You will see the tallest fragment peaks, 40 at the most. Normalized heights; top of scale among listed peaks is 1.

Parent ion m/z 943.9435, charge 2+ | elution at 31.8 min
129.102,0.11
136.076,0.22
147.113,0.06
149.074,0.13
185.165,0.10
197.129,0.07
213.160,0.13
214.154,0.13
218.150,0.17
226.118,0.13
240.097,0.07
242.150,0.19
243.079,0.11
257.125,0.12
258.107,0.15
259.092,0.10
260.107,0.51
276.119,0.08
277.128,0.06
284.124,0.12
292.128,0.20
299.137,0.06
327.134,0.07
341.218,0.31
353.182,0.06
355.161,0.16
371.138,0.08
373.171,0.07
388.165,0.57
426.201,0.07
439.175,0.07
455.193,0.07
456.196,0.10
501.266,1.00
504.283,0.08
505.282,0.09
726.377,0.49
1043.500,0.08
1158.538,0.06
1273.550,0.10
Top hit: MQQILDDTSEPQPGEAK
Match confidence: 99%
Modifications: none; Calculated mass: 1885.8728 Da; Error: -0.2 ppm; Share of listed intensity explained: 66%; Cleavages seen: 8 of 16; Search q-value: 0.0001; Source protein: Carnitine O-palmitoyltransferase 1, liver isoform (Cpt1a, P97742); Location: 363-379; Protein's organism: Mus musculus; Order not shown by the fragments: M1-Q2, T8-E10, P11-Q12, P13-E15
Marked peaks: 501.266 is y5 | 388.165 is b3 | 260.107 is b2 | 726.377 is y7 | 242.150 is int(QI) | 218.150 is y2 | 355.161 is int(EPQ) | 258.107 is int(GEA) | 214.154 is int(QI-CO) | 226.118 is int(PQ) | 257.125 is int(QQ) | 284.124 is int(PGE) | 243.079 is b2-NH3 | 129.102 is y1-H2O | 1273.550 is y12 | 1043.500 is y10 | 371.138 is b3-NH3 | 240.097 is int(GEA-H2O) | 147.113 is y1

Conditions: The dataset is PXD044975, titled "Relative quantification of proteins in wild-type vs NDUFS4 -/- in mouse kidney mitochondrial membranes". Derived from Mus musculus. The sample: material: kidney mitochondrial membranes; genotype: Ndufs4 knockout (-/-); health: Leigh syndrome model; time: age 4-5 weeks. Digested with trypsin. How were the spectra acquired? On Q Exactive HF, using HCD.